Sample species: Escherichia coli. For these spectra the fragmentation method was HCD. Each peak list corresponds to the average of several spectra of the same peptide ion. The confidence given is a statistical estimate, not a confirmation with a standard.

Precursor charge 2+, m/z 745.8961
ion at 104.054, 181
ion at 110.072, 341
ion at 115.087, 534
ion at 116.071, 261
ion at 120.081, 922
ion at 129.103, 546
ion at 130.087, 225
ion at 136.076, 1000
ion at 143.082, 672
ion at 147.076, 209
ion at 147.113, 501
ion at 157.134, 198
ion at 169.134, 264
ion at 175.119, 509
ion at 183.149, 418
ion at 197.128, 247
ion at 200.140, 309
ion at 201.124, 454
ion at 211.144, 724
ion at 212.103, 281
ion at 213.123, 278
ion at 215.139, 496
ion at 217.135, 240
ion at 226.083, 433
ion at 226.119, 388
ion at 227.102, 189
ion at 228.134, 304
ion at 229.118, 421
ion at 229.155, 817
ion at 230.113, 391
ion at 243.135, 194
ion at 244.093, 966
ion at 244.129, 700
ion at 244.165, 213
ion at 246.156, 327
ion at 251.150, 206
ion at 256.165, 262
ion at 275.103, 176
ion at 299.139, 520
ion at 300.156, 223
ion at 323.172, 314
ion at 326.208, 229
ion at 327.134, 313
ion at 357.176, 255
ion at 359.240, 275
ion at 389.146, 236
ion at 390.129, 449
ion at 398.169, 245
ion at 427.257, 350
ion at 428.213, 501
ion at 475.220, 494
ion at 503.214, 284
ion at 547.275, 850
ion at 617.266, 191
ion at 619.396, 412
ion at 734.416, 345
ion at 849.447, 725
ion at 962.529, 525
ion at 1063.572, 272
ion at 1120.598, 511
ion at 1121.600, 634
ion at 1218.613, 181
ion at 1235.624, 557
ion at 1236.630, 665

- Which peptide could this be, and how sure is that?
  AALDGTLDDFIIAR (0.99)

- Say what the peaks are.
  y1 = 175.12, y2 = 246.16, y3 = 359.24, y5 = 619.40, y6 = 734.42, y7 = 849.45, y8 = 962.53, y9 = 1063.57, y10 = 1120.60, y11 = 1235.62, b2 = 143.08, b3 = 256.17, b5 = 428.21, a2 = 115.09, int. ALD = 300.16, int. ALDG = 357.18, imm(F) = 120.08, y10 M+1 = 1121.60, y11 M+1 = 1236.63

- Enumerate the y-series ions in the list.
  y1, y2, y3, y5, y6, y7, y8, y9, y10 and y11.